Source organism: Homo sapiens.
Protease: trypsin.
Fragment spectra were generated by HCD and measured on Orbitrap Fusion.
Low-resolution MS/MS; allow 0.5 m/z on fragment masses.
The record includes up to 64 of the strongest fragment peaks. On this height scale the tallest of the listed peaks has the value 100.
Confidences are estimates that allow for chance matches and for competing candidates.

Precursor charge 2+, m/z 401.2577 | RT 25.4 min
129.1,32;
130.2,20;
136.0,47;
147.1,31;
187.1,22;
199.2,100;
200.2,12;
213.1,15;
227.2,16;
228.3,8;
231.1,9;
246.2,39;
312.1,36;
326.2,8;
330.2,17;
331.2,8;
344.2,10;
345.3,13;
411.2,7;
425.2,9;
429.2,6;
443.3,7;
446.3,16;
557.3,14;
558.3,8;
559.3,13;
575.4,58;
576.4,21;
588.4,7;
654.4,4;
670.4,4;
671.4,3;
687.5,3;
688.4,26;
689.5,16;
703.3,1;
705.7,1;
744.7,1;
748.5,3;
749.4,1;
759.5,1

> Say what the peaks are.
147.1 y1 +K | 246.2 y2 +V | 345.3 y3 +V | 446.3 y4 +T | 575.4 y5 +E | 688.4 y6 +I | 227.2 b2 +LI | 129.1 y1-18 | 557.3 y5-18 | 670.4 y6-18 | 199.2 a2 | 576.4 y5 iso1

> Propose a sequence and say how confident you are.
1) LIETVVK (99%)

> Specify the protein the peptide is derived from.
Exocyst complex component 6 (EXOC6, Q8TAG9), residues 785 to 791.